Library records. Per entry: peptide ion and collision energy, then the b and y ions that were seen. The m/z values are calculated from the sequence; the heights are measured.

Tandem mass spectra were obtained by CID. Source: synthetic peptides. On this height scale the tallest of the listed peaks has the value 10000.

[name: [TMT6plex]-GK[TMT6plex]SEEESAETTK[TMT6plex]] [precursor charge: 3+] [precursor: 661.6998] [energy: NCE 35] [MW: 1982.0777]
#MZ | height | Annotation
239.165 | 200 | y2++
287.192 | 300 | b1
366.244 | 300 | b3++
376.276 | 3701 | y1
389.729 | 100 | y5++
430.766 | 2900 | b4++
433.245 | 1000 | y6++
477.323 | 5098 | y2
495.287 | 4900 | b5++
559.808 | 7798 | b6++
562.288 | 500 | y8++
578.371 | 7798 | y3
603.324 | 8599 | b7++
626.809 | 1300 | y9++
638.843 | 9199 | b8++
644.450 | 4199 | b2
703.364 | 10000 | b9++
707.414 | 4700 | y4
731.482 | 1300 | b3
753.888 | 4199 | b10++
778.451 | 2400 | y5
804.412 | 1300 | b11++
848.954 | 400 | y11++
860.524 | 700 | b4
865.483 | 4500 | y6
989.567 | 400 | b5
994.525 | 2300 | y7
1118.609 | 800 | b6
1123.568 | 1500 | y8
1252.611 | 300 | y9
1276.678 | 100 | b8
1339.643 | 200 | y10
1405.721 | 200 | b9

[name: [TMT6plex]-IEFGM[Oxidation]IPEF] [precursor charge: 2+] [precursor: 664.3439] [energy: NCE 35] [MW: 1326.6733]
#MZ | height | Annotation
392.182 | 7300 | y3
472.297 | 200 | b2
505.266 | 400 | y4
619.365 | 100 | b3
823.422 | 700 | b5
856.391 | 200 | y7
936.506 | 10000 | b6
1162.602 | 100 | b8

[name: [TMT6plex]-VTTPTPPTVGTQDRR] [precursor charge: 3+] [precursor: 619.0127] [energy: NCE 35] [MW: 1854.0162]
#MZ | height | Annotation
175.119 | 217 | y1
329.239 | 1957 | b1
331.220 | 2717 | y2
338.180 | 109 | y5++
366.691 | 652 | y6++
416.225 | 435 | y7++
430.286 | 1087 | b2
446.247 | 109 | y3
466.749 | 217 | y8++
515.275 | 652 | y9++
531.334 | 3696 | b3
563.802 | 3479 | y10++
574.306 | 326 | y4
662.852 | 2174 | y12++
675.353 | 326 | y5
713.376 | 1414 | y13++
729.434 | 10000 | b5
732.375 | 870 | y6
763.900 | 7065 | y14++
826.487 | 109 | b6
831.443 | 326 | y7
840.960 | 3479 | b14++
932.491 | 109 | y8
1024.588 | 326 | b8
1029.544 | 435 | y9
1123.656 | 544 | b9
1126.596 | 217 | y10
1524.811 | 3262 | b13
1526.792 | 1087 | y14

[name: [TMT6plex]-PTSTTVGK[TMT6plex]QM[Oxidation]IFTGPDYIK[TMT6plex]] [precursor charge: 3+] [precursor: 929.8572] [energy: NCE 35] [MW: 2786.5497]
#MZ | height | Annotation
376.276 | 5000 | y1
616.350 | 1666 | b4
652.423 | 10000 | y3
679.906 | 3333 | b9++
753.424 | 5000 | b10++
809.966 | 6665 | b11++
816.466 | 3333 | b6
864.503 | 5000 | y5
883.500 | 6665 | b12++
921.524 | 10000 | y6
962.534 | 3333 | b14++
986.553 | 3333 | y13++
1022.572 | 3333 | y7
1036.087 | 3333 | y14++
1068.574 | 5000 | b16++
1150.106 | 1666 | b17++
1169.640 | 3333 | y8
1180.650 | 1666 | y17++
1206.648 | 1666 | b18++
1282.724 | 3333 | y9

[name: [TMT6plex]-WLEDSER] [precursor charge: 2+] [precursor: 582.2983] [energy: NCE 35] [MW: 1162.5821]
#MZ | height | Annotation
175.119 | 1000 | y1
304.162 | 100 | y2
374.677 | 300 | y6++
391.194 | 7900 | y3
416.250 | 1200 | b1
506.221 | 1700 | y4
529.334 | 1000 | b2
635.263 | 500 | y5
658.376 | 2300 | b3
748.347 | 1400 | y6
773.403 | 10000 | b4
860.435 | 900 | b5
989.478 | 2200 | b6

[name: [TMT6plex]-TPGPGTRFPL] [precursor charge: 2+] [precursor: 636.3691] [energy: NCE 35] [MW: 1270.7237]
#MZ | height | Annotation
229.155 | 500 | y2
331.218 | 3999 | b1
376.223 | 300 | y3
394.227 | 300 | y7++
448.761 | 3601 | b7++
471.264 | 500 | y9++
485.292 | 600 | b3
522.295 | 900 | b8++
532.324 | 200 | y4
570.822 | 800 | b9++
639.366 | 100 | b5
690.393 | 100 | y6
740.414 | 200 | b6
787.446 | 600 | y7
844.468 | 600 | y8
896.515 | 200 | b7
941.520 | 10000 | y9
1043.583 | 400 | b8

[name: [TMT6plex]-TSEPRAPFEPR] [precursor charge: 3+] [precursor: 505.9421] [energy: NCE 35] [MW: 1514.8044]
#MZ | height | Annotation
175.119 | 200 | y1
272.172 | 3201 | y2
401.214 | 200 | y3
485.267 | 10000 | y8++
547.292 | 4500 | b3
548.283 | 1000 | y4
558.306 | 300 | b8++
622.827 | 8701 | b9++
645.336 | 100 | y5
716.373 | 100 | y6

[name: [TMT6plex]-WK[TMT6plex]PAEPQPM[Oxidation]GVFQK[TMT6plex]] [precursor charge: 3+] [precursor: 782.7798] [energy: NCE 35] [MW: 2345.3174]
#MZ | height | Annotation
376.276 | 1035 | y1
387.257 | 690 | b2++
471.302 | 690 | b4++
504.334 | 1035 | y2
526.294 | 7588 | y7++
535.824 | 4482 | b5++
584.350 | 690 | b6++
638.850 | 2759 | y9++
648.379 | 10000 | b7++
651.403 | 3103 | y3
750.471 | 2069 | y4
770.423 | 690 | b9++
798.934 | 345 | b10++
807.493 | 1724 | y5
848.468 | 2069 | b11++
922.003 | 690 | b12++
954.528 | 345 | y6
966.045 | 345 | y13++
986.032 | 690 | b13++
1051.581 | 3447 | y7
1070.640 | 3447 | b5
1276.692 | 1035 | y9
1295.751 | 3103 | b7

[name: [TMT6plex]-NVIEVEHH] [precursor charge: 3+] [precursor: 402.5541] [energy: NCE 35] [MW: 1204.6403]
#MZ | height | Annotation
156.077 | 400 | y1
261.127 | 900 | y4++
293.136 | 300 | y2
325.648 | 600 | y5++
344.213 | 800 | b1
382.190 | 400 | y6++
422.178 | 1000 | y3
443.282 | 10000 | b2
521.247 | 2500 | y4
525.793 | 900 | b7++
556.366 | 1899 | b3
650.289 | 4900 | y5
685.408 | 1400 | b4
763.373 | 100 | y6

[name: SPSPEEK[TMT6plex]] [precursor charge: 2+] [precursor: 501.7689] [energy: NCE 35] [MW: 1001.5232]
#MZ | height | Annotation
185.092 | 1400 | b2
272.124 | 900 | b3
366.210 | 8799 | y4++
369.177 | 100 | b4
376.276 | 1899 | y1
409.727 | 10000 | y5++
458.253 | 1400 | y6++
505.318 | 1000 | y2
627.262 | 400 | b6
634.361 | 1100 | y3
731.414 | 5000 | y4
818.446 | 1300 | y5

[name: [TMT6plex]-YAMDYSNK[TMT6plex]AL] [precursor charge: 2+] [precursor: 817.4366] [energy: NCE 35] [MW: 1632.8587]
#MZ | height | Annotation
393.234 | 2000 | b1
464.271 | 1700 | b2
560.397 | 600 | y3
595.311 | 1400 | b3
674.440 | 800 | y4
710.338 | 10000 | b4
716.371 | 4199 | b8++
751.889 | 8101 | b9++
761.472 | 2900 | y5
873.401 | 1000 | b5
924.535 | 8701 | y6
960.433 | 600 | b6
1039.562 | 2100 | y7
1074.476 | 600 | b7
1170.603 | 1700 | y8
1241.640 | 2900 | y9

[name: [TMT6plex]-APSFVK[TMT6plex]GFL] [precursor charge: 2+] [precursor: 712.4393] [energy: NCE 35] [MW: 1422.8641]
#MZ | height | Annotation
301.207 | 3601 | b1
485.292 | 300 | b3
544.847 | 2500 | b6++
562.339 | 1300 | y8++
573.358 | 1899 | b7++
632.361 | 2600 | b4
646.892 | 4199 | b8++
693.450 | 1700 | y4
731.429 | 700 | b5
792.518 | 900 | y5
939.586 | 500 | y6
1026.619 | 500 | y7
1123.671 | 10000 | y8